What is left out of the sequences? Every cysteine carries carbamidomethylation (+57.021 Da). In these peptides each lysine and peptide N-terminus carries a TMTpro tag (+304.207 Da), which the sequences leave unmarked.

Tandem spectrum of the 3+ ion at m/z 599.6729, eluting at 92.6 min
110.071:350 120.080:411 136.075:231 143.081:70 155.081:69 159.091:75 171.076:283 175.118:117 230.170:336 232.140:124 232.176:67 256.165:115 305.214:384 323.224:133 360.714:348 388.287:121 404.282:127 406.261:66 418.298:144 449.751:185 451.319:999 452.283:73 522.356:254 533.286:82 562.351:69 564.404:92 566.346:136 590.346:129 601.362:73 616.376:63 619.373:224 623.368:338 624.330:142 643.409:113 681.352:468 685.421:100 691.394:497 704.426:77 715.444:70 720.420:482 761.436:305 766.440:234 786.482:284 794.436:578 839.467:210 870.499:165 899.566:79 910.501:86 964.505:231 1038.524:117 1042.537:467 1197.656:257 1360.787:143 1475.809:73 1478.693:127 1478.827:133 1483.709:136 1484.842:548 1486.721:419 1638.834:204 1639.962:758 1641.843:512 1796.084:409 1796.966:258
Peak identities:
451.32: y1 +K
566.35: y2 +D
623.37: y3 +G
720.42: y4 +P
360.71: y4^2
624.33: b3 +GFD
681.35: b4 +G
794.44: b5 +L
964.51: b7 +P[Oxidation]G
766.44: a5
120.08: immonium F
305.21: intact tag
Assignment: GFDGLP[Oxidation]GLPGDK (fair, 70%); alternatively something else (speculative, 30%)

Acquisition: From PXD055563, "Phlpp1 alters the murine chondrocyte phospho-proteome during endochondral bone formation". Organism: Mus musculus. The sample: material: chondrocytes; extract: total protein (unenriched); fraction: 06. Digestion was done with trypsin. Analysis was carried out on Orbitrap Fusion Lumos.